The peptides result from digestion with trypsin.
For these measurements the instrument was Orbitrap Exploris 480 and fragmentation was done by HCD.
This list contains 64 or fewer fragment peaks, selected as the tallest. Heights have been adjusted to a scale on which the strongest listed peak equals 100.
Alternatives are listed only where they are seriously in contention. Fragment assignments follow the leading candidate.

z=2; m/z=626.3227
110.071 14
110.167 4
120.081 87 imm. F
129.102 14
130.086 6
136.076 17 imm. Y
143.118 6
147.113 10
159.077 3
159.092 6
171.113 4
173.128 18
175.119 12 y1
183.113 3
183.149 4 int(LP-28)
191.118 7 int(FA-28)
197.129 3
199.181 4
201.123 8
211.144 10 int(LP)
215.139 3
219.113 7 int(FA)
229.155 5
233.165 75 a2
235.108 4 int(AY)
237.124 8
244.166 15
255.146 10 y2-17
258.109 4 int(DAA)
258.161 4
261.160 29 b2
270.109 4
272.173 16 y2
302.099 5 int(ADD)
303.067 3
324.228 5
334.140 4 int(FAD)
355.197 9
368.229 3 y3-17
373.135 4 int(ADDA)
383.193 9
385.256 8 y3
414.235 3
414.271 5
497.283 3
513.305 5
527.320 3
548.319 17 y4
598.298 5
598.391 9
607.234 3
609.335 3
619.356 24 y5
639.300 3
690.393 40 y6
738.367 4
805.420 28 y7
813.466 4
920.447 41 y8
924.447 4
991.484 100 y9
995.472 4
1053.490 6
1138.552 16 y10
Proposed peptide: LFADDAAYLPR 99%
Intensity explained: 71%; Bond coverage: 10 of 10; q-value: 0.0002; Observed mass: 1250.631 Da; Order taken from the database: none
Likely also present: TVEWVESFEK (2+), giving 147.113: y1, 201.123: b2, 639.300: y5, 738.367: y6, 924.447: y7, 1053.490: y8